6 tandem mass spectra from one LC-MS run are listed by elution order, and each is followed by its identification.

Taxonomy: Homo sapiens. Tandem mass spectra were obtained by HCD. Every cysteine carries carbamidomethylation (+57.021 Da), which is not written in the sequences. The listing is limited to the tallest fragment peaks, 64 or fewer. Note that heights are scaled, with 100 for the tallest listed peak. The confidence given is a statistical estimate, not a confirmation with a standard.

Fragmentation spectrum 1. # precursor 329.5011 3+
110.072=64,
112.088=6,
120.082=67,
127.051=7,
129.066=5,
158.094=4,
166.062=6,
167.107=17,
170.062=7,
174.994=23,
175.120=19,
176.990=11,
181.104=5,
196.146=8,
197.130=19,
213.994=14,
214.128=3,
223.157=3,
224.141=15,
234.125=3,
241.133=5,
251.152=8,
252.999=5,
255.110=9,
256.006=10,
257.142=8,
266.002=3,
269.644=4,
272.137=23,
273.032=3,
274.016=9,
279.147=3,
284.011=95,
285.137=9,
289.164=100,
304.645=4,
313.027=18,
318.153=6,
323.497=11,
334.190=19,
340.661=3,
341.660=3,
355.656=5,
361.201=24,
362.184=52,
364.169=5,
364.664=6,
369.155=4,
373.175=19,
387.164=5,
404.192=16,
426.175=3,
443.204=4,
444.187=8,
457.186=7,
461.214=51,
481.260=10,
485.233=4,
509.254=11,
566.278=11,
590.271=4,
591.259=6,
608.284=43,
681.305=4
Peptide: QIHFGDNR
How sure: almost certain, 99%
Neutral mass: 985.481 Da
Order not shown by the fragments: Q1-I2
Fragment ions:
110.072=64 imm. H,
112.088=6 imm. R-NH3,
120.082=67 imm. F,
127.051=7 ?,
129.066=5 ?,
158.094=4 y(1)-NH3+,
166.062=6 ?,
167.107=17 ?,
170.062=7 ?,
174.994=23 ?,
175.120=19 y(1)+,
176.990=11 ?,
181.104=5 b(3)-H2O++,
196.146=8 ?,
197.130=19 ?,
213.994=14 ?,
214.128=3 ?,
223.157=3 IH-CO internal,
224.141=15 b(2)-H2O+,
234.125=3 ?,
241.133=5 ?,
251.152=8 IH internal,
252.999=5 ?,
255.110=9 ?,
256.006=10 ?,
257.142=8 HF-CO internal,
266.002=3 ?,
269.644=4 ?,
272.137=23 y(2)-NH3+,
273.032=3 ?,
274.016=9 ?,
279.147=3 ?,
284.011=95 ?,
285.137=9 HF internal,
289.164=100 y(2)+,
304.645=4 y(5)++,
313.027=18 ?,
318.153=6 ?,
323.497=11 prec-H2O+++,
334.190=19 ?,
340.661=3 b(6)-H2O++,
341.660=3 ?,
355.656=5 ?,
361.201=24 b(3)-H2O+,
362.184=52 b(3)-NH3+,
364.169=5 y(6)-H2O++,
364.664=6 y(6)-NH3++,
369.155=4 ?,
373.175=19 y(6)++,
387.164=5 y(3)-NH3+,
404.192=16 y(3)+,
426.175=3 ?,
443.204=4 y(4)-H2O+,
444.187=8 y(4)-NH3+,
457.186=7 HFGD internal,
461.214=51 y(4)+,
481.260=10 ?,
485.233=4 ?,
509.254=11 b(4)-NH3+,
566.278=11 b(5)-NH3+,
590.271=4 y(5)-H2O+,
591.259=6 y(5)-NH3+,
608.284=43 y(5)+,
681.305=4 b(6)-NH3+

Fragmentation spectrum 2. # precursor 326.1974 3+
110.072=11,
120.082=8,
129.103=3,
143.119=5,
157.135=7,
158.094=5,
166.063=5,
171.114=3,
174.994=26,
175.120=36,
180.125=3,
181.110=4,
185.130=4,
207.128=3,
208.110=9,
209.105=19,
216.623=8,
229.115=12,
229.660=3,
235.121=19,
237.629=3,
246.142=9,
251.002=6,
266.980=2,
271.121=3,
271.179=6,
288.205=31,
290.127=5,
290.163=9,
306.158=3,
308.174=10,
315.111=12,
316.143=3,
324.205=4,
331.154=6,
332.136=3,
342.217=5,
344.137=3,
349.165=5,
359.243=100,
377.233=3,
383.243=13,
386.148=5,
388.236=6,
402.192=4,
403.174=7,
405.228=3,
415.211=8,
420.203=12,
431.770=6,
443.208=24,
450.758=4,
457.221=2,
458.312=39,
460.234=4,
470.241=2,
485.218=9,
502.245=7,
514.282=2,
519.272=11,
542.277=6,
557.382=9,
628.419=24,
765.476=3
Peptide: NPHAVVALR
How sure: almost certain, 99%
Neutral mass: 975.570 Da
Order not shown by the fragments: none
Fragment ions:
110.072=11 imm. H,
120.082=8 ?,
129.103=3 ?,
143.119=5 AV-CO internal,
157.135=7 AL-CO internal,
158.094=5 y(1)-NH3+,
166.063=5 ?,
171.114=3 AV internal,
174.994=26 ?,
175.120=36 y(1)+,
180.125=3 y(3)++,
181.110=4 HA-CO internal,
185.130=4 AL internal,
207.128=3 ?,
208.110=9 ?,
209.105=19 HA internal,
216.623=8 ?,
229.115=12 ?,
229.660=3 y(4)++,
235.121=19 PH internal,
237.629=3 ?,
246.142=9 ?,
251.002=6 ?,
266.980=2 ?,
271.121=3 ?,
271.179=6 y(2)-NH3+,
288.205=31 y(2)+,
290.127=5 ?,
290.163=9 ?,
306.158=3 PHA internal,
308.174=10 HAV internal,
315.111=12 ?,
316.143=3 ?,
324.205=4 ?,
331.154=6 b(3)-H2O+,
332.136=3 b(3)-NH3+,
342.217=5 y(3)-NH3+,
344.137=3 ?,
349.165=5 b(3)+,
359.243=100 y(3)+,
377.233=3 ?,
383.243=13 y(7)++,
386.148=5 ?,
388.236=6 ?,
402.192=4 b(4)-H2O+,
403.174=7 b(4)-NH3+,
405.228=3 PHAV internal,
415.211=8 ?,
420.203=12 b(4)+,
431.770=6 y(8)++,
443.208=24 ?,
450.758=4 ?,
457.221=2 ?,
458.312=39 y(4)+,
460.234=4 ?,
470.241=2 ?,
485.218=9 ?,
502.245=7 b(5)-NH3+,
514.282=2 ?,
519.272=11 b(5)+,
542.277=6 ?,
557.382=9 y(5)+,
628.419=24 y(6)+,
765.476=3 y(7)+

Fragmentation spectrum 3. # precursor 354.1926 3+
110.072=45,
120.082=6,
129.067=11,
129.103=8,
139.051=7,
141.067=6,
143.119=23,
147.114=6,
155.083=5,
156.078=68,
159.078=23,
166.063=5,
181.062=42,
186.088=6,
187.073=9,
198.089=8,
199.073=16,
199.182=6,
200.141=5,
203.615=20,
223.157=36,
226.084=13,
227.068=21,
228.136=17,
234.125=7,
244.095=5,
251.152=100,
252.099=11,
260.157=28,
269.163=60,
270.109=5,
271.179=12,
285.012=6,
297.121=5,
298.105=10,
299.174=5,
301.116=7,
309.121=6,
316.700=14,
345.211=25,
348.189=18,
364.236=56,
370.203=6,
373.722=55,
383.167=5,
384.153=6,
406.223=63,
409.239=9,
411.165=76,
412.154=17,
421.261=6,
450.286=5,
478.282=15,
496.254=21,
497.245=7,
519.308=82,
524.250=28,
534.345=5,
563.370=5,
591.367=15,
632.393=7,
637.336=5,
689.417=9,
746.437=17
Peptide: QDAGGILHIH
How sure: almost certain, 99%
Neutral mass: 1059.556 Da
Order not shown by the fragments: Q1-D2
Fragment ions:
110.072=45 imm. H,
120.082=6 ?,
129.067=11 AG internal,
129.103=8 ?,
139.051=7 ?,
141.067=6 ?,
143.119=23 ?,
147.114=6 ?,
155.083=5 ?,
156.078=68 y(1)+,
159.078=23 DA-CO internal,
166.063=5 ?,
181.062=42 ?,
186.088=6 AGG internal,
187.073=9 DA internal,
198.089=8 ?,
199.073=16 ?,
199.182=6 ?,
200.141=5 ?,
203.615=20 y(3)++,
223.157=36 ?,
226.084=13 b(2)-H2O+,
227.068=21 b(2)-NH3+,
228.136=17 GGI internal,
234.125=7 ?,
244.095=5 b(2)+,
251.152=100 y(2)-H2O+,
252.099=11 ?,
260.157=28 y(4)++,
269.163=60 y(2)+,
270.109=5 ?,
271.179=12 ?,
285.012=6 ?,
297.121=5 b(3)-H2O+,
298.105=10 b(3)-NH3+,
299.174=5 AGGI internal,
301.116=7 DAGG internal,
309.121=6 ?,
316.700=14 y(5)++,
345.211=25 y(6)++,
348.189=18 prec-H2O+++,
364.236=56 ILH internal,
370.203=6 ?,
373.722=55 y(7)++,
383.167=5 ?,
384.153=6 ?,
406.223=63 y(3)+,
409.239=9 y(8)++,
411.165=76 b(5)-H2O+,
412.154=17 ?,
421.261=6 GILH internal,
450.286=5 ?,
478.282=15 ?,
496.254=21 ?,
497.245=7 ?,
519.308=82 y(4)+,
524.250=28 b(6)-H2O+,
534.345=5 ?,
563.370=5 ?,
591.367=15 ?,
632.393=7 y(5)+,
637.336=5 b(7)-H2O+,
689.417=9 y(6)+,
746.437=17 y(7)+

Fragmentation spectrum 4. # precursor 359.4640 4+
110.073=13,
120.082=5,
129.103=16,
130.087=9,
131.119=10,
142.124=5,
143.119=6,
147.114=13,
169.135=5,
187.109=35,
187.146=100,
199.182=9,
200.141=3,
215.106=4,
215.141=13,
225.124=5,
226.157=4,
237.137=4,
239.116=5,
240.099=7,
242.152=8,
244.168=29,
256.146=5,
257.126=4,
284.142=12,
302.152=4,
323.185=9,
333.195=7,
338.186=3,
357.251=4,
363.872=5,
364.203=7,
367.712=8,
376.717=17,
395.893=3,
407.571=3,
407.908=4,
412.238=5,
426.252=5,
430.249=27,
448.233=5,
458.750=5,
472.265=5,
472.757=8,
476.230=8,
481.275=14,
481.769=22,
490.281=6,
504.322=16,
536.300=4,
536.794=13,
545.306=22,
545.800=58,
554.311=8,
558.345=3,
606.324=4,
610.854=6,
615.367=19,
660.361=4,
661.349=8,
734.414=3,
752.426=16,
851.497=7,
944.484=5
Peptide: TLLQQVHGKPWK
How sure: almost certain, 99%
Neutral mass: 1433.827 Da
Order not shown by the fragments: T1-L2
Fragment ions:
110.073=13 imm. H,
120.082=5 ?,
129.103=16 y(1)-H2O+,
130.087=9 y(1)-NH3+,
131.119=10 ?,
142.124=5 ?,
143.119=6 ?,
147.114=13 y(1)+,
169.135=5 ?,
187.109=35 ?,
187.146=100 a(2)+,
199.182=9 ?,
200.141=3 ?,
215.106=4 ?,
215.141=13 b(2)+,
225.124=5 ?,
226.157=4 KP internal,
237.137=4 VH internal,
239.116=5 ?,
240.099=7 ?,
242.152=8 LQ internal,
244.168=29 ?,
256.146=5 PW-CO internal,
257.126=4 QQ internal,
284.142=12 PW internal,
302.152=4 ?,
323.185=9 HGK internal,
333.195=7 y(2)+,
338.186=3 ?,
357.251=4 ?,
363.872=5 ?,
364.203=7 ?,
367.712=8 ?,
376.717=17 y(6)++,
395.893=3 ?,
407.571=3 y(10)+++,
407.908=4 y(10)+++ isotope,
412.238=5 y(3)-H2O+,
426.252=5 y(7)++,
430.249=27 y(3)+,
448.233=5 ?,
458.750=5 ?,
472.265=5 ?,
472.757=8 ?,
476.230=8 ?,
481.275=14 ?,
481.769=22 y(8)-NH3++,
490.281=6 y(8)++,
504.322=16 ?,
536.300=4 ?,
536.794=13 ?,
545.306=22 ?,
545.800=58 y(9)-NH3++,
554.311=8 y(9)++,
558.345=3 y(4)+,
606.324=4 ?,
610.854=6 y(10)++,
615.367=19 y(5)+,
660.361=4 ?,
661.349=8 ?,
734.414=3 ?,
752.426=16 y(6)+,
851.497=7 y(7)+,
944.484=5 ?

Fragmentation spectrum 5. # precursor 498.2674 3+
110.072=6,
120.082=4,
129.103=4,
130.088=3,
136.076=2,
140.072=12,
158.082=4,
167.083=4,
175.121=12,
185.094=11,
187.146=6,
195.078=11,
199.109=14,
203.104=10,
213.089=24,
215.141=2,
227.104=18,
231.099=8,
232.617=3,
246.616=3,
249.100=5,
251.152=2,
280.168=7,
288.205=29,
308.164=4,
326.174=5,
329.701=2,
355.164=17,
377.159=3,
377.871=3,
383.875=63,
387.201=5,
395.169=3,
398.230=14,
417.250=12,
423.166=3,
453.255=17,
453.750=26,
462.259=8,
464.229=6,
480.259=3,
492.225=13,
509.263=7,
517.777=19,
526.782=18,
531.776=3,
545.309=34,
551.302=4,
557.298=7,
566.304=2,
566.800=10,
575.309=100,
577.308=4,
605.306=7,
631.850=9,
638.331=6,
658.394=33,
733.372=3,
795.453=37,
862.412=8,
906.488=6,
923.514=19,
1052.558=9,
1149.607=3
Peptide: ETLPEQHLQELR
How sure: almost certain, 99%
Neutral mass: 1491.780 Da
Order not shown by the fragments: E1-T2
Fragment ions:
110.072=6 imm. H,
120.082=4 ?,
129.103=4 ?,
130.088=3 ?,
136.076=2 ?,
140.072=12 ?,
158.082=4 ?,
167.083=4 ?,
175.121=12 y(1)+,
185.094=11 ?,
187.146=6 TL-CO internal,
195.078=11 ?,
199.109=14 PE-CO internal,
203.104=10 a(2)+,
213.089=24 b(2)-H2O+,
215.141=2 TL internal,
227.104=18 PE internal,
231.099=8 b(2)+,
232.617=3 ?,
246.616=3 ?,
249.100=5 ?,
251.152=2 HL internal,
280.168=7 ?,
288.205=29 y(2)+,
308.164=4 ?,
326.174=5 b(3)-H2O+,
329.701=2 y(5)++,
355.164=17 PEQ internal,
377.159=3 EQH-H2O internal,
377.871=3 ?,
383.875=63 y(9)+++,
387.201=5 ?,
395.169=3 EQH internal,
398.230=14 y(6)++,
417.250=12 y(3)+,
423.166=3 ?,
453.255=17 y(7)-H2O++,
453.750=26 y(7)-NH3++,
462.259=8 y(7)++,
464.229=6 ?,
480.259=3 ?,
492.225=13 PEQH internal,
509.263=7 ?,
517.777=19 y(8)-H2O++,
526.782=18 y(8)++,
531.776=3 ?,
545.309=34 y(4)+,
551.302=4 ?,
557.298=7 ?,
566.304=2 y(9)-H2O++,
566.800=10 y(9)-NH3++,
575.309=100 y(9)++,
577.308=4 ?,
605.306=7 PEQHL internal,
631.850=9 y(10)++,
638.331=6 ?,
658.394=33 y(5)+,
733.372=3 PEQHLQ internal,
795.453=37 y(6)+,
862.412=8 ?,
906.488=6 y(7)-NH3+,
923.514=19 y(7)+,
1052.558=9 y(8)+,
1149.607=3 y(9)+

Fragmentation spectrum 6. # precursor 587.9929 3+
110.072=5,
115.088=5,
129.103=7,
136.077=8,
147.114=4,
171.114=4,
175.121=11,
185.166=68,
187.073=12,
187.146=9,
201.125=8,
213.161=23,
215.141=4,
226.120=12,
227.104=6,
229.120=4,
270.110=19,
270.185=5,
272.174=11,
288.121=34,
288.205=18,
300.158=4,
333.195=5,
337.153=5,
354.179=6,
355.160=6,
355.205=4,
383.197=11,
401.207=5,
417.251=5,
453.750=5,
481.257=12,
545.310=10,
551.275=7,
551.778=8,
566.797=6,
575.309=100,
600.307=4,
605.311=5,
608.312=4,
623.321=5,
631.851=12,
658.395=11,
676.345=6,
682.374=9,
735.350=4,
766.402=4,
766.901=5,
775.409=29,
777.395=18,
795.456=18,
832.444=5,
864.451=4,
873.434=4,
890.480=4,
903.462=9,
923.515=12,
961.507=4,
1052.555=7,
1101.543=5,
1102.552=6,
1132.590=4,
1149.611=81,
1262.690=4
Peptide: VLGETLPEQHLQELR
How sure: almost certain, 99%
Neutral mass: 1760.957 Da
Order not shown by the fragments: V1-L2
Fragment ions:
110.072=5 imm. H,
115.088=5 ?,
129.103=7 ?,
136.077=8 ?,
147.114=4 ?,
171.114=4 LG internal,
175.121=11 y(1)+,
185.166=68 a(2)+,
187.073=12 GE internal,
187.146=9 TL-CO internal,
201.125=8 ?,
213.161=23 b(2)+,
215.141=4 TL internal,
226.120=12 ?,
227.104=6 PE internal,
229.120=4 ?,
270.110=19 GET-H2O internal,
270.185=5 b(3)+,
272.174=11 ?,
288.121=34 GET internal,
288.205=18 y(2)+,
300.158=4 LGE internal,
333.195=5 ?,
337.153=5 ?,
354.179=6 ?,
355.160=6 ?,
355.205=4 ?,
383.197=11 ?,
401.207=5 LGET internal,
417.251=5 y(3)+,
453.750=5 y(7)-NH3++,
481.257=12 ?,
545.310=10 y(4)+,
551.275=7 ?,
551.778=8 ?,
566.797=6 y(9)-NH3++,
575.309=100 y(9)++,
600.307=4 ?,
605.311=5 PEQHL internal,
608.312=4 ?,
623.321=5 ?,
631.851=12 y(10)++,
658.395=11 y(5)+,
676.345=6 ?,
682.374=9 y(11)++,
735.350=4 ?,
766.402=4 y(13)-H2O++,
766.901=5 y(13)-NH3++,
775.409=29 y(13)++,
777.395=18 ?,
795.456=18 y(6)+,
832.444=5 ?,
864.451=4 ?,
873.434=4 ?,
890.480=4 ?,
903.462=9 ?,
923.515=12 y(7)+,
961.507=4 ?,
1052.555=7 y(8)+,
1101.543=5 ?,
1102.552=6 ?,
1132.590=4 y(9)-NH3+,
1149.611=81 y(9)+,
1262.690=4 y(10)+